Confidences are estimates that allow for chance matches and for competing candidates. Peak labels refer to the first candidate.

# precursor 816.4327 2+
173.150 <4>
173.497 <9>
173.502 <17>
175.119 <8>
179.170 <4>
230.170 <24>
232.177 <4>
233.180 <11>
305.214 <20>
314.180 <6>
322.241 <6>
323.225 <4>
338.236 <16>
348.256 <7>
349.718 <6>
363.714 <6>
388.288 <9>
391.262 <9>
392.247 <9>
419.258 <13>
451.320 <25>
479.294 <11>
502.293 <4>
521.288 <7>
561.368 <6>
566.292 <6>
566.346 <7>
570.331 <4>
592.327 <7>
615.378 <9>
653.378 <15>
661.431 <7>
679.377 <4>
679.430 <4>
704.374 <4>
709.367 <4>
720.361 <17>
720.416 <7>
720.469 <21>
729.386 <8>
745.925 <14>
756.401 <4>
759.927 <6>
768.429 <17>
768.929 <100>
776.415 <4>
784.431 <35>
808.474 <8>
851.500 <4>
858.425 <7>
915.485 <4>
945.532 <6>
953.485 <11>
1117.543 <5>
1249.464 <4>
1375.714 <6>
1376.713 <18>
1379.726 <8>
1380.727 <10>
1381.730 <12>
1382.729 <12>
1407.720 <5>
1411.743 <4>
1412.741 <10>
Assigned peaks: y1 (451.320) | y2 (566.346) | y3 (653.378) | y6 (953.485) | b1 (419.258) | b2 (566.292) | b3 (679.377) | b2-CH4SO (502.293) | b3-CH4SO (615.378) | b6-CH4SO (915.485) | b8-CH4SO (1117.543) | a1 (391.262) | p-CH4SO²⁺ (784.431) | tag ion (305.214)
Suggested sequence: [TMTpro]-NM[Oxidation]IGQDSDK[TMTpro], probability 90%
Modified residues: a TMTpro tag on the N-terminus, oxidation on M2 and a TMTpro tag on K9 | Calculated monoisotopic mass: 1630.8482 Da | Error: +1.6 ppm | Bonds covered: 6 of 8

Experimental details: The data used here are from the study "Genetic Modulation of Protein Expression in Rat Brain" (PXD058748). The material is from Rattus norvegicus. Experimental condition: material: whole brain. Enzyme used for proteolysis: trypsin. Fragment spectra were generated by HCD and measured on Orbitrap Fusion.